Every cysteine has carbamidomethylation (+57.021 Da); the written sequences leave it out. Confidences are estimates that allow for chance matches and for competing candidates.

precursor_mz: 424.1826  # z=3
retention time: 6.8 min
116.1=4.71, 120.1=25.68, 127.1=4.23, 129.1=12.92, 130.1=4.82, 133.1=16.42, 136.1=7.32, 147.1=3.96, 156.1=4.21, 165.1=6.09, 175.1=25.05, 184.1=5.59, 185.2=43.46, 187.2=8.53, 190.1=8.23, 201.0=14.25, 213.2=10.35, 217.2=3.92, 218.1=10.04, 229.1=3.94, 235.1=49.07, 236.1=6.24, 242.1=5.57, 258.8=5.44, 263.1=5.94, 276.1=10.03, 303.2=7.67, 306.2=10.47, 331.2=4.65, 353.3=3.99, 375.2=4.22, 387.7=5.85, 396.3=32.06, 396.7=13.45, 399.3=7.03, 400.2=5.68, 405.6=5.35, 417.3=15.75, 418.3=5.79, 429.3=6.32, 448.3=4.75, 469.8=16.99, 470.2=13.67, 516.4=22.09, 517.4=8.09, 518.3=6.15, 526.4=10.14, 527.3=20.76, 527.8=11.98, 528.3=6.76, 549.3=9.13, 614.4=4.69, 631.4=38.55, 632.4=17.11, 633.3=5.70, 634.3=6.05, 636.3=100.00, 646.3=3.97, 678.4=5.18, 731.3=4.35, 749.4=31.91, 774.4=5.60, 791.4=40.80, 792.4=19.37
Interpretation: GCDFCDVNKR
Match confidence: 0.99
Runners-up: n/a
Mods: only the fixed ones
Chemical formula: C50H79N17O18S2
Error: +2.3 ppm
Matched intensity: 38%
Bonds covered: 8 of 9
Protein's organism: Nitrosopumilus maritimus
Fragment ions: 120.1 immonium F; 175.1 y1; 190.1 a2; 218.1 b2; 303.2 y2; 396.3 y6^2; 417.3 y3; 418.3 y3 isotope; 469.8 y7^2; 516.4 y4; 517.4 y4 isotope; 527.3 y8^2; 614.4 y5-17; 631.4 y5; 632.4 y5 isotope; 774.4 y6-17; 791.4 y6; 792.4 y6 isotope

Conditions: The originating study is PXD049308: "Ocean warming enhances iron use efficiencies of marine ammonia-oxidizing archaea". Sample from Nitrosopumilus maritimus SCM1. Mid-exponential cells; proteins extracted by modified bead-beating method, trypsin digested; LC-MS/MS on Dionex nanoLC coupled to Thermo Orbitrap Fusion. Sample details: strain: SCM1; material: whole cells; medium: trace metal clean medium with 1 mM ammonia. The protein sample was treated with trypsin for digestion. Analysis was carried out on Orbitrap Fusion. The fragment scans are low resolution (about ±0.5 m/z).